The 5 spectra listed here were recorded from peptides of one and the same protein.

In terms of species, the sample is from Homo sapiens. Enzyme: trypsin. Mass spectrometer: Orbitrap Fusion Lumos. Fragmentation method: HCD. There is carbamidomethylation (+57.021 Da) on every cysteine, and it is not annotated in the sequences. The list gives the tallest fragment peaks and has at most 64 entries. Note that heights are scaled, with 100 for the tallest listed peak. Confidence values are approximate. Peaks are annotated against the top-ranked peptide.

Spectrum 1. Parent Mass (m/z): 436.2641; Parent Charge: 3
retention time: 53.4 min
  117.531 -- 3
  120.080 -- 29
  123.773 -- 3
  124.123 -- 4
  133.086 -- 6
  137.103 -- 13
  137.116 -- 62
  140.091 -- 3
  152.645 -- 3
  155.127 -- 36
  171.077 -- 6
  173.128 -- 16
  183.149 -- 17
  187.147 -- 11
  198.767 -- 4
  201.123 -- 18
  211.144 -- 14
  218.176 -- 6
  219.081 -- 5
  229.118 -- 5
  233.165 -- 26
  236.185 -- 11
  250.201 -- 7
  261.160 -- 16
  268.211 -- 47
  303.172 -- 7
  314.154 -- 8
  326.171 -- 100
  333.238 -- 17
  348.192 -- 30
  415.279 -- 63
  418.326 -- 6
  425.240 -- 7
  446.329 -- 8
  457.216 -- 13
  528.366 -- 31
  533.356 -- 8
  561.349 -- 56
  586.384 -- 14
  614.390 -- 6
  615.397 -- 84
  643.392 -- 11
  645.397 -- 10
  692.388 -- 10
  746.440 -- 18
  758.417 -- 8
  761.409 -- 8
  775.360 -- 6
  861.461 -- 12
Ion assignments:
y1: 155.127
y2: 268.211
y3: 415.279
y4: 528.366
y5: 615.397
y6: 746.440
y7: 861.461
b2: 236.185
b3: 333.238
b4: 446.329
b5: 561.349
b6: 692.388
y1-H2O: 137.116
y2-H2O: 250.201
b2-H2O: 218.176
b7-H2O: 761.409
a4: 418.326
a5: 533.356
internal-SL-CO: 173.128
internal-PL-CO: 183.149
internal-SL: 201.123
internal-PL: 211.144
internal-MS: 219.081
internal-LD: 229.118
internal-LF-CO: 233.165
internal-LF: 261.160
internal-PLD: 326.171
internal-SLF: 348.192
internal-VPLD: 425.240
internal-PLDM: 457.216
Imm-F: 120.080
Proposed peptide: K(+8.01)VPLDMSLFLK(+8.01)
Confidence: 99%
Other possibilities: none in contention

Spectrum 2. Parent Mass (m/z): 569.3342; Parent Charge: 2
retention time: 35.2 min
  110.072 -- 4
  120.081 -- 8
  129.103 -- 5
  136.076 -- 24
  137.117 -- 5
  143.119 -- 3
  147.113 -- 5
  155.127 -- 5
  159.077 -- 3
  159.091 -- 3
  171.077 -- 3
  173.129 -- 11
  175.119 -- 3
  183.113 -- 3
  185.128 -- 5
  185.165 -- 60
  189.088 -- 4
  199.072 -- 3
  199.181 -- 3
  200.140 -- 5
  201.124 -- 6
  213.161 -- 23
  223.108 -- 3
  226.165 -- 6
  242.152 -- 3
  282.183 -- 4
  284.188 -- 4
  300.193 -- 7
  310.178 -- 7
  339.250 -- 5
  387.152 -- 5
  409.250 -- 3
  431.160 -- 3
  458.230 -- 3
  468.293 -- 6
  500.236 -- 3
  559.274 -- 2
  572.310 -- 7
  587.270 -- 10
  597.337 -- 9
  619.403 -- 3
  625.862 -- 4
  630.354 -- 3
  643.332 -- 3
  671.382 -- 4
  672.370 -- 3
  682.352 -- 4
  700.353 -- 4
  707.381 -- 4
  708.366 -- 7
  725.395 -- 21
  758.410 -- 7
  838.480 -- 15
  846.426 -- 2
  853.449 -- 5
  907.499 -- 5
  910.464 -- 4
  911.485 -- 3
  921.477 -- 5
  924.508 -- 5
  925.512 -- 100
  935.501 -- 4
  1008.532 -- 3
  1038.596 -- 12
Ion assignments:
y1: 155.127
y2: 226.165
y3: 339.250
y4: 468.293
y5: 597.337
y6: 725.395
y7: 838.480
y8: 925.512
y9: 1038.596
b2: 213.161
b3: 300.193
y1-H2O: 137.117
y6-H2O: 707.381
y6-NH3: 708.366
y8-H2O: 907.499
b3-H2O: 282.183
a2: 185.165
internal-LS-CO: 173.129
internal-LS-H2O: 183.113
internal-IA: 185.128
internal-LS: 201.124
internal-LQ: 242.152
internal-QEE: 387.152
internal-SLQE: 458.230
internal-LQEE: 500.236
Proposed peptide: VLSLQEEIAK(+8.01)
Confidence: 99%
Other possibilities: none in contention

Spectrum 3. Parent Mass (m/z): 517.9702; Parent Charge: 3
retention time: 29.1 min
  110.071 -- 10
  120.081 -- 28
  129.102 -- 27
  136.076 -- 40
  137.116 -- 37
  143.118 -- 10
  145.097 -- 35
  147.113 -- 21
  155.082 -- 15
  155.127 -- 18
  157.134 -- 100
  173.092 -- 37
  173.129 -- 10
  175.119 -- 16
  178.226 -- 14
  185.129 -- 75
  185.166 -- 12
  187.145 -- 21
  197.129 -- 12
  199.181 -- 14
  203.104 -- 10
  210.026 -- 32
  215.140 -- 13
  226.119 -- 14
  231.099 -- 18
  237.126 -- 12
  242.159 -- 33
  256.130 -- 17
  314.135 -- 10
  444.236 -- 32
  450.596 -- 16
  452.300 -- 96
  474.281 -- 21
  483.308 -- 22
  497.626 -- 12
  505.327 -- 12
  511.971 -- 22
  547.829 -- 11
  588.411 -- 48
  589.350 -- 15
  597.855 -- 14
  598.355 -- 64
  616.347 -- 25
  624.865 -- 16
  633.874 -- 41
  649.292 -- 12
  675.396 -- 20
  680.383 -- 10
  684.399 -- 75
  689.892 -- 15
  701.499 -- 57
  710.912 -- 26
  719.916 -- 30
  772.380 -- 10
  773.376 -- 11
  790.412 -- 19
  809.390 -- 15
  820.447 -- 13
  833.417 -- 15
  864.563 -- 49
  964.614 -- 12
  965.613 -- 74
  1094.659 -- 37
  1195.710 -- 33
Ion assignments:
y1: 155.127
y2: 242.159
y4: 452.300
y5: 588.411
y6: 701.499
y7: 864.563
y8: 965.613
y8++: 483.308
y9: 1094.659
y9++: 547.829
y10: 1195.710
y10++: 598.355
y11++: 633.874
y12++: 684.399
y13++: 719.916
b2: 185.129
y1-H2O: 137.116
y10-H2O++: 589.350
y11-H2O++: 624.865
y12-H2O++: 675.396
y13-H2O++: 710.912
b8-H2O: 833.417
a2: 157.134
parent-H2O+++: 511.971
internal-AT-CO: 145.097
internal-AT-H2O: 155.082
internal-AT: 173.092
internal-TE-CO: 203.104
internal-TE: 231.099
Imm-Y: 136.076
Proposed peptide: LATATETYIK(+8.01)PISK(+8.01)
Confidence: 99%
Other possibilities: none in contention

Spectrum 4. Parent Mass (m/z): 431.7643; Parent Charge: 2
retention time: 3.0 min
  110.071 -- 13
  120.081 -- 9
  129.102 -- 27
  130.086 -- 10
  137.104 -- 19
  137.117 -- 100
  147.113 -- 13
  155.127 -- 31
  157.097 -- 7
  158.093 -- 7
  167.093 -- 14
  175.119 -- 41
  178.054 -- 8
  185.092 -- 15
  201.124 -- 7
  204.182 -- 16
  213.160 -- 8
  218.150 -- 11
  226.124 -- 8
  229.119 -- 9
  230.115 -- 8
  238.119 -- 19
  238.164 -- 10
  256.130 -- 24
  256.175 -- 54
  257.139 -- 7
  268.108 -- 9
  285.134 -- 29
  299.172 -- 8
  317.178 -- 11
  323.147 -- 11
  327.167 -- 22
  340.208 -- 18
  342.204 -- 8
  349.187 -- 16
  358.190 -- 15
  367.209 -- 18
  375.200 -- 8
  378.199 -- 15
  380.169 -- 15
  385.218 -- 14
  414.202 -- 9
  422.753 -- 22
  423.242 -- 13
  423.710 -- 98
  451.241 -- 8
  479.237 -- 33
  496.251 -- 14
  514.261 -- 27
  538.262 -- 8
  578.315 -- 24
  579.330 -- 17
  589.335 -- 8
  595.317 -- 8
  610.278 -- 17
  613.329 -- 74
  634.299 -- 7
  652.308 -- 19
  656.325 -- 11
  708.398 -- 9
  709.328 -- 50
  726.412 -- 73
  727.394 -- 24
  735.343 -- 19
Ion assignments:
y1: 155.127
y2: 256.175
y3: 385.218
y4: 514.261
y5: 613.329
y6: 726.412
b6: 708.398
y1-H2O: 137.117
y2-H2O: 238.164
y3-H2O: 367.209
y4-H2O: 496.251
y5-H2O: 595.317
internal-LVE: 342.204
Proposed peptide: K(+8.01)LVEETK(+8.01)
Confidence: 99%
Other possibilities: none in contention

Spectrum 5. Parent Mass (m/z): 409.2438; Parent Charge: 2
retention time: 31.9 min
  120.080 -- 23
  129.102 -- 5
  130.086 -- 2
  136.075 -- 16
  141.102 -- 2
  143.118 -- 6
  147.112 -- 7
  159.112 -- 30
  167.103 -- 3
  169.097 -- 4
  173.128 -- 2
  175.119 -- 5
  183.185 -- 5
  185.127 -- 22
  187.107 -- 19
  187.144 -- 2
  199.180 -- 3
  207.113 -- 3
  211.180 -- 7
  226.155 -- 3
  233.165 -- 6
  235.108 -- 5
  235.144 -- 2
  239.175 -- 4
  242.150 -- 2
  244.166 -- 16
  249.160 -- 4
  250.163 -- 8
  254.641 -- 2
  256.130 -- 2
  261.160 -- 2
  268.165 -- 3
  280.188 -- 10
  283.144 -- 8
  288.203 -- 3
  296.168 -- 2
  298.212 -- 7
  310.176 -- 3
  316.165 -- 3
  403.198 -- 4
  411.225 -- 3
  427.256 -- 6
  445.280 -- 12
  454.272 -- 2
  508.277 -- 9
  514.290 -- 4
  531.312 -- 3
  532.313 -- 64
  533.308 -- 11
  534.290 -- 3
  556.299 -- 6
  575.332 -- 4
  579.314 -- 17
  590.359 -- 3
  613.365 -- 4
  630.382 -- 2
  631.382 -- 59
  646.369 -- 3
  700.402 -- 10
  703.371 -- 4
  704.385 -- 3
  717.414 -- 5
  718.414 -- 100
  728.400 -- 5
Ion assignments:
y1: 185.127
y2: 298.212
y3: 445.280
y4: 532.313
y5: 631.382
y6: 718.414
b2: 187.107
y5-H2O: 613.365
y6-H2O: 700.402
b2-H2O: 169.097
b3-H2O: 268.165
a2: 159.112
internal-SF-CO: 207.113
internal-FI-CO: 233.165
internal-SF: 235.108
internal-FI: 261.160
Imm-F: 120.080
Proposed peptide: VSVSFIR(+10.01)
Confidence: 99%
Other possibilities: none in contention

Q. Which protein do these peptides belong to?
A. Unconventional myosin-Va (MYO5A, Q9Y4I1).